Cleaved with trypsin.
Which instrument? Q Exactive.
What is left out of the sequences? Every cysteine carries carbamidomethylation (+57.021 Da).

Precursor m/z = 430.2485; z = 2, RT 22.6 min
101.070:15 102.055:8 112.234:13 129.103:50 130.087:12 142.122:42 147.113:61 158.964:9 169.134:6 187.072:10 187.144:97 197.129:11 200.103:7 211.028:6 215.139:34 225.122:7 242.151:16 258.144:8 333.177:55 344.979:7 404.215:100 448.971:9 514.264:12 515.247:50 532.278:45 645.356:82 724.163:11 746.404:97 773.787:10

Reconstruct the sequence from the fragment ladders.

Neutral precursor mass: 858.482 Da, from m/z 430.2485 at charge 2+.

y series, reading in from the C-terminus, initial value water plus a proton (19.018):
y1 147.113: +128.095 = K
y ion 333.177: +186.064 = a gap, perhaps W, or A + D, or E + G
y ion 404.215: +71.038 = A
y ion 532.278: +128.063 = Q
y ion 645.356: +113.078 = L/I
y ion 746.404: +101.048 = T
Gap from the last y ion to MH+: 113.09 = L/I

So far the sequence reads LTLQA<gap 186.064>K, with masses in place of the unread parts. Each L may be isoleucine.

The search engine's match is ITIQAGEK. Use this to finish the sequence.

GE accounts for the 186.064 gap (calc. 186.064).
Peptide mass: 858.481 Da (calculated).

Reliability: 0.99
Peak annotations:
  101.070 imm. Q
  102.055 imm. E
  129.103 y1-H2O
  130.087 y1-NH3
  147.113 y1
  187.072 internal-GE
  187.144 a2
  197.129 b2-H2O
  200.103 internal-QA
  215.139 b2
  242.151 internal-IQ
  258.144 y2-H2O
  333.177 y3
  404.215 y4
  514.264 y5-H2O
  515.247 y5-NH3
  532.278 y5
  645.356 y6
  746.404 y7